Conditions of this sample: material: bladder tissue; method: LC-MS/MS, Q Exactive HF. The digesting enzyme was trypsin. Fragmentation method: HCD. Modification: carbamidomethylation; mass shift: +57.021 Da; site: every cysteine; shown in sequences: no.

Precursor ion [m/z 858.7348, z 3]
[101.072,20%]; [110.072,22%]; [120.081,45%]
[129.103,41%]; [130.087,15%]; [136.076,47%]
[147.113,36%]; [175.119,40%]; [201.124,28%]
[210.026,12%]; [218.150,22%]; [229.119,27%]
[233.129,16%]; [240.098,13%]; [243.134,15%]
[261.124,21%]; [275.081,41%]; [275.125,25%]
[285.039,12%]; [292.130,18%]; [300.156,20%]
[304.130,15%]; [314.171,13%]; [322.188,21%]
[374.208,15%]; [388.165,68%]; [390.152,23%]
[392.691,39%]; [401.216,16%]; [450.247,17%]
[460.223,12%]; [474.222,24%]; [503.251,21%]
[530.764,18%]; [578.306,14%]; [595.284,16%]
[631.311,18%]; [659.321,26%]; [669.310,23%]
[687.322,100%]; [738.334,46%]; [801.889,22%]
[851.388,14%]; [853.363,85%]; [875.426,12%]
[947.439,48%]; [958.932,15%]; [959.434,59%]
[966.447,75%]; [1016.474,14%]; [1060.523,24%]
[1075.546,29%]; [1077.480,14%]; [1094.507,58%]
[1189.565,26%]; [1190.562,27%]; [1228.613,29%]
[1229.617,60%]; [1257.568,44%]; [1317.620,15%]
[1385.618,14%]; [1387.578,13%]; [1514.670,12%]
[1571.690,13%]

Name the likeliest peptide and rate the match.
HHDPSLPYLEQYQIDCQQFR (0.99)

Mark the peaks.
101.072 immonium Q; 110.072 immonium H; 120.081 immonium F; 136.076 immonium Y; 175.119 y(1); 201.124 internal SL; 229.119 internal ID; 233.129 internal PY-CO; 243.134 internal LE; 261.124 internal PY; 275.125 b(2); 292.130 internal QY; 322.188 y(2); 374.208 internal LPY; 390.152 b(3); 392.691 b(7)^2; 450.247 y(3); 474.222 b(8)^2; 503.251 internal PYLE; 530.764 b(9)^2; 578.306 y(4); 595.284 b(10)^2; 631.311 internal PYLEQ; 659.321 b(11)^2; 669.310 b(6)-H2O; 687.322 b(6); 738.334 y(5); 853.363 y(6); 947.439 b(8); 966.447 y(7); 1060.523 b(9); 1077.480 y(8)-NH3; 1094.507 y(8); 1189.565 b(10); 1190.562 b(10) 13C; 1257.568 y(9); 1317.620 b(11); 1385.618 y(10); 1514.670 y(11)